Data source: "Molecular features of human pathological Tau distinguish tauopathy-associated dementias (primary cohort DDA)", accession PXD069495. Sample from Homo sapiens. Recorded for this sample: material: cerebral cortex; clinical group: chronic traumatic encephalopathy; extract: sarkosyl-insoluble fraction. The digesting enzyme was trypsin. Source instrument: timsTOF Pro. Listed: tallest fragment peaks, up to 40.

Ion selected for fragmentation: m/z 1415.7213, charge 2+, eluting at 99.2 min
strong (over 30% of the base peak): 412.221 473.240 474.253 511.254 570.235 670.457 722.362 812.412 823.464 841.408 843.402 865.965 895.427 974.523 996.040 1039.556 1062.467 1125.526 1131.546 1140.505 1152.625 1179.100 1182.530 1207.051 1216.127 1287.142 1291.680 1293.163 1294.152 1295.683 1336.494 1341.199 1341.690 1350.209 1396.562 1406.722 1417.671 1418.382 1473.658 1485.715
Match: ELASQPDVDGFLVGGASLKPEFVDIIN - unlikely, 35% / none of these - likely, 65%
Observed mass: 2829.428 Da
Peak annotations:
m/z 1341.690: b26-NH3++ iso1
m/z 1406.722: precursor-H2O++
m/z 511.254: b5-H2O+
m/z 1293.163: b25++
m/z 1485.715: b15+
m/z 996.040: y19++
m/z 1179.100: b23++
m/z 474.253: y4+
m/z 1341.199: b26-NH3++